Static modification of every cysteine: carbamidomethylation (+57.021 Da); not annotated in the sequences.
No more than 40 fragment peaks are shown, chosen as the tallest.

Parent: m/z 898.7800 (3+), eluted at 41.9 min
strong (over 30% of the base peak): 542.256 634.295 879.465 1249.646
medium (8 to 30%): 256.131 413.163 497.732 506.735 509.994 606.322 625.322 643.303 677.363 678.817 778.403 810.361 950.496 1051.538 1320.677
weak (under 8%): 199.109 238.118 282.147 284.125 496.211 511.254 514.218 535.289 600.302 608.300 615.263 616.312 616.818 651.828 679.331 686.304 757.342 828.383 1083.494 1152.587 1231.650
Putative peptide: PDAETTAAATTATTAAPTTATTAASTTAR [99%]
PTMs: none | Calculated monoisotopic mass: 2693.2992 Da | Precursor mass error: +7.1 ppm | Cleavages seen: 17 of 28 | Protein: Mucin-like protein 1 (MUCL1, Q96DR8) | Residues the ladder does not order: P1-A3, T10-A15, S25-R29
Fragment matches: 535.289 y5 | 606.322 y6 | 677.363 y7 | 778.403 y8 | 879.465 y9 | 950.496 y10 | 1051.538 y11 | 1152.587 y12 | 1249.646 y13 | 625.322 y13 2+ | 1320.677 y14 | 284.125 b3 | 413.163 b4 | 514.218 b5 | 615.263 b6 | 686.304 b7 | 757.342 b8 | 828.383 b9 | 1231.650 y13-H2O | 616.312 y13-H2O 2+ | 616.818 y13-NH3 2+ | 651.828 y14-H2O 2+ | 496.211 b5-H2O | 810.361 b9-H2O | 1083.494 b12-H2O | 256.131 a3 | 199.109 int. PT

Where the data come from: The biological material was derived from Homo sapiens. Fragmentation method: HCD.